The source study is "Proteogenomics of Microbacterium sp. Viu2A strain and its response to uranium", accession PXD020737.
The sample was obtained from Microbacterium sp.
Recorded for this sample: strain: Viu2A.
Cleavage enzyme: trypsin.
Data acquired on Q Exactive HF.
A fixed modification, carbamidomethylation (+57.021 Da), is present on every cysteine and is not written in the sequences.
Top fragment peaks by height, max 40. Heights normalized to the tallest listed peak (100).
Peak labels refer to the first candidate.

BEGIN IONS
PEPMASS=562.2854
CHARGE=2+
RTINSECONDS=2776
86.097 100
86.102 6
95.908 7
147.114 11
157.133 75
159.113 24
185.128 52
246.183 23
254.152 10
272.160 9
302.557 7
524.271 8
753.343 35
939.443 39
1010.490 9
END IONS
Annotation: 147.114 y1 | 246.183 y2 | 524.271 y4 | 753.343 y6 | 939.443 y8 | 1010.490 y9 | 185.128 b2 | 272.160 b3 | 254.152 b3-H2O | 157.133 a2 | 86.097 imm L/I
Best hit: LASVNDYDVK
P(correct): 0.99
Also possible: none
Mods: none; Elemental formula: C49H78N12O18; Theoretical neutral mass: 1122.5557 Da; Backbone bonds with an ion: 7 of 9; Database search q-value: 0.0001